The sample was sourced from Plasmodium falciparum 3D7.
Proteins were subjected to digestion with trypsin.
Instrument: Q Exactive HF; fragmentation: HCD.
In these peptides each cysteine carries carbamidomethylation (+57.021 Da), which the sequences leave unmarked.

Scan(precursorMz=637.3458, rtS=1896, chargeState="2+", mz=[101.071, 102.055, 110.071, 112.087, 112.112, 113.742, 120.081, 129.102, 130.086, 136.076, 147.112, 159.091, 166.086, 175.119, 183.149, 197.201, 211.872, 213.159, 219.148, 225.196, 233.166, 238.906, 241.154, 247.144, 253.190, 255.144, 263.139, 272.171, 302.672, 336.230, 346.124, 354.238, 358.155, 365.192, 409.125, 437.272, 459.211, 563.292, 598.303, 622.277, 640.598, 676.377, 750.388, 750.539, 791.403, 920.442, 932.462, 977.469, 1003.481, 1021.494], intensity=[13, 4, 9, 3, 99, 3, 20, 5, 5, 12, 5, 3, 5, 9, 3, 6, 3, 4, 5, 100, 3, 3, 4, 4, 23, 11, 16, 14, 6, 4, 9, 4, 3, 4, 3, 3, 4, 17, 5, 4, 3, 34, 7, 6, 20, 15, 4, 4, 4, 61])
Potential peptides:
1. [Delta:H(2)C(2)]-LLTEDIYQPR - 80%
Precursor neutral mass: 1272.677 Da
Peak identities: imm(Q) 101.071, imm(E) 102.055, imm(R-NH3) 112.087, a1+ 112.112, imm(Y) 136.076, y1+ 175.119, a2+ 225.196, b2+ 253.190, y2-NH3+ 255.144, y2+ 272.171, b3-H2O+ 336.230, int TED 346.124, b3+ 354.238, y4+ 563.292, b5+ 598.303, y5+ 676.377, y6+ 791.403, y7+ 920.442, y8-H2O+ 1003.481, y8+ 1021.494